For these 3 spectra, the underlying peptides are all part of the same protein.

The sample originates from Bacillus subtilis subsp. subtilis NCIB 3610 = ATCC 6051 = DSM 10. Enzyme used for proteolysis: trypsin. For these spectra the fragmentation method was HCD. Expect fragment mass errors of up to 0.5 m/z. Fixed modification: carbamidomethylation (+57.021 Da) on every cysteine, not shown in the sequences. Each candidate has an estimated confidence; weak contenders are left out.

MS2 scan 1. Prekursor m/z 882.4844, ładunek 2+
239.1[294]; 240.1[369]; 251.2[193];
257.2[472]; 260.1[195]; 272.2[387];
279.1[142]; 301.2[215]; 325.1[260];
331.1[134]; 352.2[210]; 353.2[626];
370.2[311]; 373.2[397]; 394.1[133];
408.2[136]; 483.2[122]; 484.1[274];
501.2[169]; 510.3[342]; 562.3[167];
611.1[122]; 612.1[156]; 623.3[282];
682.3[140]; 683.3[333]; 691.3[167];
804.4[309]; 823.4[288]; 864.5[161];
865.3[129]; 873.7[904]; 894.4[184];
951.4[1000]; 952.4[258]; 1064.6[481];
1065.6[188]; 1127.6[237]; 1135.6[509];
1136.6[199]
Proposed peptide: QQIMQALGASIIHTPR - 0.99
Matched peaks:
- 272.2: y2
- 373.2: y3
- 510.3: y4
- 623.3: y5
- 823.4: y7
- 894.4: y8
- 951.4: y9
- 1064.6: y10
- 1135.6: y11
- 257.2: b2
- 370.2: b3
- 501.2: b4
- 239.1: b2-H2O
- 240.1: b2-NH3
- 352.2: b3-H2O
- 353.2: b3-NH3
- 483.2: b4-H2O
- 484.1: b4-NH3
- 612.1: b5-NH3
- 682.3: b6-H2O
- 683.3: b6-NH3
- 873.7: precursor-H2O²⁺
- 952.4: y9 13C
- 1065.6: y10 13C
- 1136.6: y11 13C

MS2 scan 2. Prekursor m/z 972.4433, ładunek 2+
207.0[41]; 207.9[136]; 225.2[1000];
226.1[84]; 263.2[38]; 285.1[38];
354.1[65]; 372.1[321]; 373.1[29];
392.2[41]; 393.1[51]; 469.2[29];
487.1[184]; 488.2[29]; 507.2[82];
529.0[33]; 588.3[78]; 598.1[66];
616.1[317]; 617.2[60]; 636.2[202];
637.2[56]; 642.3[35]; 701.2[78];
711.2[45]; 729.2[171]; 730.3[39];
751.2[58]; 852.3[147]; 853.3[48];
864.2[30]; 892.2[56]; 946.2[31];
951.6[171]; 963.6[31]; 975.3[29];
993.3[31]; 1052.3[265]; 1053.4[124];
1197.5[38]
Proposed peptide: SHFDEIYTVTDENAFR - 0.99
Matched peaks:
- 393.1: y3
- 507.2: y4
- 636.2: y5
- 751.2: y6
- 852.3: y7
- 1052.3: y9
- 225.2: b2
- 372.1: b3
- 487.1: b4
- 616.1: b5
- 729.2: b6
- 892.2: b7
- 993.3: b8
- 1197.5: y10-H2O
- 207.0: b2-H2O
- 207.9: b2-NH3
- 354.1: b3-H2O
- 469.2: b4-H2O
- 598.1: b5-H2O
- 711.2: b6-H2O
- 975.3: b8-H2O
- 701.2: a6
- 373.1: b3 13C
- 488.2: b4 13C
- 617.2: b5 13C
- 637.2: y5 13C
- 730.3: b6 13C
- 853.3: y7 13C
- 1053.4: y9 13C

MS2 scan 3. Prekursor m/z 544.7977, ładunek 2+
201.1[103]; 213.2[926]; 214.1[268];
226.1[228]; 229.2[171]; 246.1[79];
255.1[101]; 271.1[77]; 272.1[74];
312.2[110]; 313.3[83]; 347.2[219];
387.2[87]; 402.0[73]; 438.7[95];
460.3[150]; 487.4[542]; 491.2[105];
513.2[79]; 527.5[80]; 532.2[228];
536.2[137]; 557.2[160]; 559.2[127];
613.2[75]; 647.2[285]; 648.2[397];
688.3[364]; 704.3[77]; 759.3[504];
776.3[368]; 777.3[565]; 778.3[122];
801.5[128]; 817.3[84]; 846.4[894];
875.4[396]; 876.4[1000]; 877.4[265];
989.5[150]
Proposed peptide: DRLGDMLIR - 0.99
Matched peaks:
- 532.2: y4
- 647.2: y5
- 704.3: y6
- 817.3: y7
- 487.4: y8²⁺
- 557.2: b5
- 688.3: b6
- 271.1: y2-NH3
- 255.1: b2-NH3

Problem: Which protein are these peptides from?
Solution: O-acetylserine dependent cystathionine beta-synthase (mccA, O05393).

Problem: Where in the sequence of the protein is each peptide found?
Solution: DRLGDMLIR (45-53), QQIMQALGASIIHTPR (103-118), SHFDEIYTVTDENAFR (234-249).

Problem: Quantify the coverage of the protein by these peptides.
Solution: Covered residues: 41/307 (13%).